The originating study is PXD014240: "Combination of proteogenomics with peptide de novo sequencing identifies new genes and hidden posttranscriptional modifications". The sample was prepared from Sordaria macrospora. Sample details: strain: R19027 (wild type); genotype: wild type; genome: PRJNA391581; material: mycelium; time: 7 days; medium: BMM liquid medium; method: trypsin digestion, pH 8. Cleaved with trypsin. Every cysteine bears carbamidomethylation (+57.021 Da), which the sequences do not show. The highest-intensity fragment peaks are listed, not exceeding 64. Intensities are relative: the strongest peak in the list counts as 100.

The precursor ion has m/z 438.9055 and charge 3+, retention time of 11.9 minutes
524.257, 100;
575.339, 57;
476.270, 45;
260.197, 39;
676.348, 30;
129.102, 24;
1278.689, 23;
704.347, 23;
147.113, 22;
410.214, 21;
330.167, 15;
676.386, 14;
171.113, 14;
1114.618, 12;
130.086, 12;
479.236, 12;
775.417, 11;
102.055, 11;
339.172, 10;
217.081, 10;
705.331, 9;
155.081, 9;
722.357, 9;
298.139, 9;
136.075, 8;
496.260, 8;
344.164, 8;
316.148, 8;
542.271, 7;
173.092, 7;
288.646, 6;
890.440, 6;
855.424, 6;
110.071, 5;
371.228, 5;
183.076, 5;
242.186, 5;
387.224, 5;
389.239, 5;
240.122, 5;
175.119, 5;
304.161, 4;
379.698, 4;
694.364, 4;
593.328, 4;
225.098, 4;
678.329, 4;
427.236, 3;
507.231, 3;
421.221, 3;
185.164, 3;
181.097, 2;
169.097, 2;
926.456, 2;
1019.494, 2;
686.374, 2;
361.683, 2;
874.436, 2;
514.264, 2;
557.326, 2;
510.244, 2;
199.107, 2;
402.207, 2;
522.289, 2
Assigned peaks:
- y1, 147.113
- y2, 260.197
- y3, 389.239
- y4, 476.270
- y5, 575.339
- y6, 676.386
- y7^2, 387.224
- y10, 1114.618
- y11^2, 593.328
- b5, 542.271
- y1-18, 129.102
- y1-17, 130.086
- y2-18, 242.186
- y3-18, 371.228
- y5-18, 557.326
- b2-18, 183.076
- b4-18, 410.214
- b5-18, 524.257
- b7-18, 722.357
- b7-18^2, 361.683
- a1, 102.055
- a2, 173.092
- int(PT-28), 171.113
- int(PT-18), 181.097
- int(PT), 199.107
- int(SE), 217.081
- int(VSE-18), 298.139
- int(VSE), 316.148
- int(SEL), 330.167
Plausible peptides:
1) EAARNPTVSELK: near certain
Calculated mass: 1313.6939 Da | Matched intensity: 67% | Cleavages seen: 9 of 11 | Order taken from the database: A3-N5